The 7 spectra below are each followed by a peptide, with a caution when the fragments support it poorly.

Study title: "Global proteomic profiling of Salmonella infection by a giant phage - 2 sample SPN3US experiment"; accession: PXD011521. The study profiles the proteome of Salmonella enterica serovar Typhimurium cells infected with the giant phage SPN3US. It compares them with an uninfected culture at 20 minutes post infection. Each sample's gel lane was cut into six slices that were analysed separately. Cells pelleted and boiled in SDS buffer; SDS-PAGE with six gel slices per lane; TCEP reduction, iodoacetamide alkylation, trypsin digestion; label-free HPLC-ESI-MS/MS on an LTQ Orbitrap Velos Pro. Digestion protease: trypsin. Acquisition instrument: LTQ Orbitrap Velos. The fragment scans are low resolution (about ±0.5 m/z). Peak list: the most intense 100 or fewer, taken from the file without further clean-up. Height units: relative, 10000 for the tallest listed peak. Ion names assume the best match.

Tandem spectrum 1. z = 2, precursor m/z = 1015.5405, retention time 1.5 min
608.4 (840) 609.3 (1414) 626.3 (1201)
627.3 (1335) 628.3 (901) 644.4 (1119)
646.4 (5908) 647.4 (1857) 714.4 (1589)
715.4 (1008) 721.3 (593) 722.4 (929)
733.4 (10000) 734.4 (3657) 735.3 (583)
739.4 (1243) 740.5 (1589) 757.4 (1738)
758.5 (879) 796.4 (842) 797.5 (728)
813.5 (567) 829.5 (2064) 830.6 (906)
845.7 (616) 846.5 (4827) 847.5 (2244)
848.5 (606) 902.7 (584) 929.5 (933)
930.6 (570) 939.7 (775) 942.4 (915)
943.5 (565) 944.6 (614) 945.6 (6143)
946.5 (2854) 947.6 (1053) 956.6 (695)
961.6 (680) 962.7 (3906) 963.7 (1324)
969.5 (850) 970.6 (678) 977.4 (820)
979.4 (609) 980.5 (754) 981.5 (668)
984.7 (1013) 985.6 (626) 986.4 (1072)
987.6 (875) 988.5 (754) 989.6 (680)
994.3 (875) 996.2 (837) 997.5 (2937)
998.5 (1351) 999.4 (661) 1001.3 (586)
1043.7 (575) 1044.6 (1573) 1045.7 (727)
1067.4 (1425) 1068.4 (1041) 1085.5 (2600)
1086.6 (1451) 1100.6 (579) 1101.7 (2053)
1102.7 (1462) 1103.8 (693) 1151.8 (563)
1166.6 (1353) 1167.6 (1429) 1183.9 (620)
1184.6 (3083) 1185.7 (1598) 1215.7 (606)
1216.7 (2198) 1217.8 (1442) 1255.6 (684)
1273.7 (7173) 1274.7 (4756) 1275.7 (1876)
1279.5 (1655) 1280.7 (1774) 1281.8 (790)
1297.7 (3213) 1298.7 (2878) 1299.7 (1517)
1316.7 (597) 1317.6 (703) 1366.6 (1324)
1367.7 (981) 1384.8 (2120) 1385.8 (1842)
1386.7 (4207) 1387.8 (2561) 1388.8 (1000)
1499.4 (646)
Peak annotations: y12^2 at 608.4 | b6-18 at 626.3 | b6-17 at 627.3 | b6 at 644.4 | y6 at 646.4 | y6 M+1 at 647.4 | y7 at 733.4 | y7 M+1 at 734.4 | b7-18 at 739.4 | b7-17 at 740.5 | b7 at 757.4 | b7 M+1 at 758.5 | b8-18 at 796.4 | y8 at 846.5 | y8 M+1 at 847.5 | y9 at 945.6 | y9 M+1 at 946.5 | y10 at 1044.6 | y10 M+1 at 1045.7 | y11 at 1101.7 | y11 M+1 at 1102.7 | b12-17 at 1166.6 | y12 at 1215.7 | y13-17 at 1255.6 | y14 at 1385.8
Proposed sequence: ENVTSIIGNGVVLSPSALMK selected as M+1 (confidence 75%); or ENVTSIIGNGVVLSPAALM(+15.99)K selected as M+1 (confidence 15%)
More than one sequence is compatible with the scan.

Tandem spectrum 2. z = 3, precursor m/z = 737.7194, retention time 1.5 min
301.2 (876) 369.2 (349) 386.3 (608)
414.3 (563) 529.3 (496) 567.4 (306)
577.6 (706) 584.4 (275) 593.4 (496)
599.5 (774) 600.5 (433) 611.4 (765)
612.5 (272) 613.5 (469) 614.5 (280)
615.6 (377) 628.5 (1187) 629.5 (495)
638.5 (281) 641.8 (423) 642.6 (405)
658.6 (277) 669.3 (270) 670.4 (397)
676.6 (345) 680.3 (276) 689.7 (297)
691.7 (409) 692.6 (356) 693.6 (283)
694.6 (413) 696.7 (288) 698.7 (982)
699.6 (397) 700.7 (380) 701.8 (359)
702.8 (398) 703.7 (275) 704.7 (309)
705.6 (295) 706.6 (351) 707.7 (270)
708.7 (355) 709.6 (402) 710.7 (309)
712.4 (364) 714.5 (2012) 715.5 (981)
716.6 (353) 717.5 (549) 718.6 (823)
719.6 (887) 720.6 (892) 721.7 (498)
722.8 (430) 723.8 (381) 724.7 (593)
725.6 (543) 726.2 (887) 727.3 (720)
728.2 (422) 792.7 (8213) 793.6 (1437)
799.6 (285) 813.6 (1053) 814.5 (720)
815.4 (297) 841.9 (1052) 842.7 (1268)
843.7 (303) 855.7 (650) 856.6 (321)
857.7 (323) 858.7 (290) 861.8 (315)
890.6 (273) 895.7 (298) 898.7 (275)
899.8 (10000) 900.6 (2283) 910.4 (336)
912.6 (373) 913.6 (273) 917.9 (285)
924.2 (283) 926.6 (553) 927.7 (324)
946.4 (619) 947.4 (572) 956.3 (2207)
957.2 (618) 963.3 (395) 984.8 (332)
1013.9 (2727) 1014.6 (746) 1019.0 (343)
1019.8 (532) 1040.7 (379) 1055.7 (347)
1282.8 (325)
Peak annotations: no ion series assigned
Proposed sequence: no reliable match

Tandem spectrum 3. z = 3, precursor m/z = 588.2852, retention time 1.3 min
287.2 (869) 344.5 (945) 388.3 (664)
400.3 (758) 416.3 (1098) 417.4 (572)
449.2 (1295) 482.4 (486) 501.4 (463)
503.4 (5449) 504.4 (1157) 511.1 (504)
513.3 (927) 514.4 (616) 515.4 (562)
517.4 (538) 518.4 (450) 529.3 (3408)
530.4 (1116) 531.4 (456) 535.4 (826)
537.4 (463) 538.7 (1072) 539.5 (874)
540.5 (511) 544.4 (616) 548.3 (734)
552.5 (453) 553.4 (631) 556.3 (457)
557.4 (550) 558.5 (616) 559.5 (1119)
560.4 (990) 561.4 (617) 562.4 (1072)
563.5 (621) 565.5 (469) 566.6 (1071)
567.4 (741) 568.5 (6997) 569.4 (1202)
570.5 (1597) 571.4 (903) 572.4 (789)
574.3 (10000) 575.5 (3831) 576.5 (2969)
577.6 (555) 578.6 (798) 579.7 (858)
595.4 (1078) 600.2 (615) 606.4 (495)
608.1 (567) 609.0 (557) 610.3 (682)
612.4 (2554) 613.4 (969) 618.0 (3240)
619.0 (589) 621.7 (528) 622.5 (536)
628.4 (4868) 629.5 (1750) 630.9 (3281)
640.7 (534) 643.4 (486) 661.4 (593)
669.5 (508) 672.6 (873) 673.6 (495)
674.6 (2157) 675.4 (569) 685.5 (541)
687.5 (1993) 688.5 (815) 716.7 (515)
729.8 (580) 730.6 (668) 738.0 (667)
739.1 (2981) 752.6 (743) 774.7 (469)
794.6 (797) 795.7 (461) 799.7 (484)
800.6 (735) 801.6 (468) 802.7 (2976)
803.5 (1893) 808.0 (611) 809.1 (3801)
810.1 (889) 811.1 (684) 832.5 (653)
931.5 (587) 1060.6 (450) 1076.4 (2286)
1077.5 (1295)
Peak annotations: y4^2 or y2-17 at 287.2 | b6^2 at 344.5 | b4 at 517.4 | b5-18 at 612.4 | b5-18 M+1 at 613.4 | y12^2 at 674.6 | b6 at 687.5 | b6 M+1 at 688.5 | y9 at 1076.4 | y9 M+1 at 1077.5
Proposed sequence: MQRTLGSGDDERIER (confidence 65%)

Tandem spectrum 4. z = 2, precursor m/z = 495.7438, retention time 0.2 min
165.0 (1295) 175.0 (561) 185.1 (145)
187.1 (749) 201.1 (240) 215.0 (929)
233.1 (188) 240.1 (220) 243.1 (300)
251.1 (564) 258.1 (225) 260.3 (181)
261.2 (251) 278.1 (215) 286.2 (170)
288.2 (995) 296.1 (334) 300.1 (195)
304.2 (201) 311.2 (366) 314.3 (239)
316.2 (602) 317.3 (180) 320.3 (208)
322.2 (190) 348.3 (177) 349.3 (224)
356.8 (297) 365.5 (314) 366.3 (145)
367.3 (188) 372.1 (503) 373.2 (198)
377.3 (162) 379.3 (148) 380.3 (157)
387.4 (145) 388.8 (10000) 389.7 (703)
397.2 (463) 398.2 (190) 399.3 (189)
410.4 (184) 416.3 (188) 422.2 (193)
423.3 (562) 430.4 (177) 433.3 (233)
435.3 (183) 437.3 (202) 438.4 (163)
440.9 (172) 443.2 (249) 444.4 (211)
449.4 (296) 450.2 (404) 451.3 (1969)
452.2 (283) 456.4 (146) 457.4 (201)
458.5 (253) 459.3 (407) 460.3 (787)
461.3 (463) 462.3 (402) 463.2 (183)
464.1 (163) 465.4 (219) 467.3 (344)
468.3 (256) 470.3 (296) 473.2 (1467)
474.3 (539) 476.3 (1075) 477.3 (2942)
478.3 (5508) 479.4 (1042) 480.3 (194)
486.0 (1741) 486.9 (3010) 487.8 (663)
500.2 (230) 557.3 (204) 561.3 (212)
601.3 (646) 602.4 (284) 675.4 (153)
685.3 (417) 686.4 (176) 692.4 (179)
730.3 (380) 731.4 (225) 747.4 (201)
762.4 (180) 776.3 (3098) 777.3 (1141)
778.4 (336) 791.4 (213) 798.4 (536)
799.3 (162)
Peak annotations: y1 at 175.0 | a2 at 187.1 | b2 at 215.0 | y7^2 at 388.8 | parent-18^2 at 486.9 | y7 at 776.3 | y7 M+1 at 777.3
Proposed sequence: DVSSVNVDR (confidence 30%)

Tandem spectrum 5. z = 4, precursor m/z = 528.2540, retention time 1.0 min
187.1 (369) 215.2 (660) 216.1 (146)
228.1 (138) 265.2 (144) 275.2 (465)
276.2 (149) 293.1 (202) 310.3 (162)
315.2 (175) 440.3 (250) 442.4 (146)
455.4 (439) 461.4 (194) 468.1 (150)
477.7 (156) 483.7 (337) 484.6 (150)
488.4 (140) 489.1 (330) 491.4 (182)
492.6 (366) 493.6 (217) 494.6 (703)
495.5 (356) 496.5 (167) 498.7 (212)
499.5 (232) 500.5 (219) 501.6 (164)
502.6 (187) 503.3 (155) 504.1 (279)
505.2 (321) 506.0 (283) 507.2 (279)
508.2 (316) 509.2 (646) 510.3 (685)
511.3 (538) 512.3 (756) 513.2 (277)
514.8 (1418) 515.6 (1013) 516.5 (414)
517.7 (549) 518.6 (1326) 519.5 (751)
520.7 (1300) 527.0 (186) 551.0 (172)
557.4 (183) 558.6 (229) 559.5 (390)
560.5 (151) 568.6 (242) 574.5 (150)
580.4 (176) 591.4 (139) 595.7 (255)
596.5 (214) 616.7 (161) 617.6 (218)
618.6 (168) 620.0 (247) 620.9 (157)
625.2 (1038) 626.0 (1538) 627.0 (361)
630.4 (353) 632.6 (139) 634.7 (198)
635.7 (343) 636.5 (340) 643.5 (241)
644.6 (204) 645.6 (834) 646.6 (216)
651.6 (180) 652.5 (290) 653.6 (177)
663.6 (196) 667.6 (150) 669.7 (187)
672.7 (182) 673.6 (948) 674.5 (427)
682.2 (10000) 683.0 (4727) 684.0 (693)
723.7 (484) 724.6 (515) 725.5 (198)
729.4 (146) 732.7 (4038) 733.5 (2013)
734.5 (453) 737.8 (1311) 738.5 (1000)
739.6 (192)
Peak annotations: no ion series assigned
Proposed sequence: no confident match

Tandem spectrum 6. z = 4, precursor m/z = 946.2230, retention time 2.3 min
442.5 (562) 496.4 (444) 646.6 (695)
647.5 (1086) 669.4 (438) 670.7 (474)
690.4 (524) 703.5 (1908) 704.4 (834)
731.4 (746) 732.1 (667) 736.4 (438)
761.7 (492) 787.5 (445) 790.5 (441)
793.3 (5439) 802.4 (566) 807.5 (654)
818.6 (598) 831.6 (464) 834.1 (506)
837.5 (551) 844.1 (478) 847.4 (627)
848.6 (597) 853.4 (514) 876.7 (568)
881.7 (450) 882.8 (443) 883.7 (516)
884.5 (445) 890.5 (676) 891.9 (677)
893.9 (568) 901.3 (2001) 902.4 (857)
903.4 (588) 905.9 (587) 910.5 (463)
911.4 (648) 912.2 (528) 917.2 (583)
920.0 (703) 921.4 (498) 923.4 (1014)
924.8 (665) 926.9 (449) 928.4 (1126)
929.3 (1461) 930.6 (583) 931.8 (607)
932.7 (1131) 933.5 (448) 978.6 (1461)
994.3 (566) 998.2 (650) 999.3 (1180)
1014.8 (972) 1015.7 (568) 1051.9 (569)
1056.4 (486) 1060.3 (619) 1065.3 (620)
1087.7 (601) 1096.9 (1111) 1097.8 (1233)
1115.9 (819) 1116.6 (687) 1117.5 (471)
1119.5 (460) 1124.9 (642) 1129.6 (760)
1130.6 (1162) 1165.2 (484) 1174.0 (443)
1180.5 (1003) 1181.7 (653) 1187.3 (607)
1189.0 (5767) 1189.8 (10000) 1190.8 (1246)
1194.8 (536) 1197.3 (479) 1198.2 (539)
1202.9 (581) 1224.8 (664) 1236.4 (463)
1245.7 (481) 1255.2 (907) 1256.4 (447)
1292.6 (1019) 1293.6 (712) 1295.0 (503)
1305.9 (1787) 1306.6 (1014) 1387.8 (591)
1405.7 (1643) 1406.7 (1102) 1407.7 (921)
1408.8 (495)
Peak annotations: no ion series assigned
Proposed sequence: none found

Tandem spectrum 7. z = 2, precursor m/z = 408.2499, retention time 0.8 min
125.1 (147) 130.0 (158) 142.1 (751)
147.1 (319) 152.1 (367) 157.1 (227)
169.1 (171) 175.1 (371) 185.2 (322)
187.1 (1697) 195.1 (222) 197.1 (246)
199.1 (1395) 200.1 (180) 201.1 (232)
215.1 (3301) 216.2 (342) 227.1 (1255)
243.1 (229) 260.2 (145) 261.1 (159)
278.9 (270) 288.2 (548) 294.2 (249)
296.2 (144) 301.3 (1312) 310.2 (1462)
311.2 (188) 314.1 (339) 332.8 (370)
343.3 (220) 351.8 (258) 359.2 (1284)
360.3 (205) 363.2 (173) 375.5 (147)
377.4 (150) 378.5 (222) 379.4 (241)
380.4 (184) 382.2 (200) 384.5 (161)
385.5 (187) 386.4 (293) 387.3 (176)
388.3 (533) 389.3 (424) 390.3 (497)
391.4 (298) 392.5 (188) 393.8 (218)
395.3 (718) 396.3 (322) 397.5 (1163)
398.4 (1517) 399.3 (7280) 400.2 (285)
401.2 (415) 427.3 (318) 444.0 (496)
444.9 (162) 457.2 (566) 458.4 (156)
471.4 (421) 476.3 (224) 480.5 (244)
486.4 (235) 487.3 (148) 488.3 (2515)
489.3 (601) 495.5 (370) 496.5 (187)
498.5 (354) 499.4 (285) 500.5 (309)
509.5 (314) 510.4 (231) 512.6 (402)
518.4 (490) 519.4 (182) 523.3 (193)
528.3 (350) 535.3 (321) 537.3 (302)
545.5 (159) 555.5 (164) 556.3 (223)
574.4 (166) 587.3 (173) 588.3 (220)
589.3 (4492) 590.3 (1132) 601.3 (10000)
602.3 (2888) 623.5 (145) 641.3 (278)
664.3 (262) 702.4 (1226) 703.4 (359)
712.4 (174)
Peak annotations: y1-18 at 157.1 | y1 at 175.1 | a2 at 187.1 | b2-18 at 197.1 | b2 at 215.1 | y2 at 288.2 | y5^2 at 301.3 | b3-18 at 310.2 | y3 at 359.2 | y3 M+1 at 360.3 | parent-18^2 at 399.3 | b4 at 457.2 | b4 M+1 at 458.4 | y4 at 488.3 | y4 M+1 at 489.3 | b5 at 528.3 | y5 at 601.3 | y5 M+1 at 602.3 | b6 at 641.3 | y6 at 702.4 | y6 M+1 at 703.4
Proposed sequence: LTLEAIR (confidence 70%); or LTLEALR (confidence 20%)
The I/L forms fit the peaks equally well.